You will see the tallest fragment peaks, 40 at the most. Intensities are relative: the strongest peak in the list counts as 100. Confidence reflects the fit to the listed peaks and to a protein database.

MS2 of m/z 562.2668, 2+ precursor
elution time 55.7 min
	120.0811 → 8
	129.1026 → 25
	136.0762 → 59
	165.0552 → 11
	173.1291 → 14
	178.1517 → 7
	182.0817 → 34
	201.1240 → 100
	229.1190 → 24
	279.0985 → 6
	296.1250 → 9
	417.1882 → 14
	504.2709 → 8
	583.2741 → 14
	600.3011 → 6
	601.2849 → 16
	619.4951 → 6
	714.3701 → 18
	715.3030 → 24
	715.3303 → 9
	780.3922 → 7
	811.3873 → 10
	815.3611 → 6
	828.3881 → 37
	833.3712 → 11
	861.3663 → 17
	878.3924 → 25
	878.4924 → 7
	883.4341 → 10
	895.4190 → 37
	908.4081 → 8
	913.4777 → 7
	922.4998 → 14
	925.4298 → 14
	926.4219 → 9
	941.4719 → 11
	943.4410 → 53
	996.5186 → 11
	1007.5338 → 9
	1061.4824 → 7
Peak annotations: 201.1240 -> a2, 136.0762 -> imm(Y), 895.4190 -> y7, 182.0817 -> y1, 878.3924 -> y7-NH3, 229.1190 -> b2, 714.3701 -> b6, 601.2849 -> b5, 925.4298 -> b8-NH3, 583.2741 -> b5-H2O, 811.3873 -> b7-NH3, 296.1250 -> y2, 780.3922 -> y6, 279.0985 -> y2-NH3
Peptide: DLDKELNNY
Confidence: 99%
Mods: none
Elemental formula: C48H74N12O19
Calculated monoisotopic mass: 1122.5193 Da
Mass error: -0.2 ppm
Share of listed intensity explained: 51%
Bond coverage: 6 of 8
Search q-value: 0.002
Protein match: Nucleolar protein 58 (NOP58, Q9Y2X3)
Species: Homo sapiens
Neutral mass: 1122.519 Da

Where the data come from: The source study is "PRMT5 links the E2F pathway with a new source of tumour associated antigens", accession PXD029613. In terms of species, the sample is from Homo sapiens. Sample details: strain: HCT116; material: colon cancer cells. No protease digestion was performed before the peptides were measured. Instrument of acquisition: Orbitrap Fusion Lumos.